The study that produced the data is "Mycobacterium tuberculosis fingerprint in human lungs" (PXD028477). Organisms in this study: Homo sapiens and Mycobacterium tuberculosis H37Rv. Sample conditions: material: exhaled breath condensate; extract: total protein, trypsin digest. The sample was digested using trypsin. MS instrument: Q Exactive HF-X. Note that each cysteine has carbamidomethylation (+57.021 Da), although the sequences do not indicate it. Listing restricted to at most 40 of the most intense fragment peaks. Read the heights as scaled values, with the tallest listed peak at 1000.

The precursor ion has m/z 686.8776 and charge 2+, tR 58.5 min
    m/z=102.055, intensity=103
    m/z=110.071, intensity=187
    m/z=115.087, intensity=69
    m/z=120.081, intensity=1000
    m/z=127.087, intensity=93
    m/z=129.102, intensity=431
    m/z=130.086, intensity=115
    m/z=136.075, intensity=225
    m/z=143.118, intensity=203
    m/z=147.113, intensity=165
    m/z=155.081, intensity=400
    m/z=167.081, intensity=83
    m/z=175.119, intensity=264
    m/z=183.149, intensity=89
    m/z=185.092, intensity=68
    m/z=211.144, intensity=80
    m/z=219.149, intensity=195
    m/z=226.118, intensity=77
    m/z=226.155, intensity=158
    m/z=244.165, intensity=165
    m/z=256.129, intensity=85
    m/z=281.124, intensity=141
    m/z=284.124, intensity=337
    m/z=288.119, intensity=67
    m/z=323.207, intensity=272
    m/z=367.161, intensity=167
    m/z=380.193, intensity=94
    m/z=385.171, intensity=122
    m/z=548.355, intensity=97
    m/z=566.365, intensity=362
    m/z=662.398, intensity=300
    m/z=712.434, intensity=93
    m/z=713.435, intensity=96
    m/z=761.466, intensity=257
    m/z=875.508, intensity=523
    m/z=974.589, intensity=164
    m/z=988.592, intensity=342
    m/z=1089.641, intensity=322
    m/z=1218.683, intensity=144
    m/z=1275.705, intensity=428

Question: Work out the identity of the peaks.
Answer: 175.119 y1 | 548.355 y4 | 662.398 y5 | 761.466 y6 | 875.508 y7 | 988.592 y8 | 1089.641 y9 | 1218.683 y10 | 1275.705 y11 | 155.081 b2 | 284.124 b3 | 385.171 b4 | 367.161 b4-18 | 127.087 a2 | 256.129 a3 | 288.119 internal-GET | 102.055 immonium E | 120.081 immonium F

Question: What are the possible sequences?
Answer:
- PGETLNVNFLLR [0.90]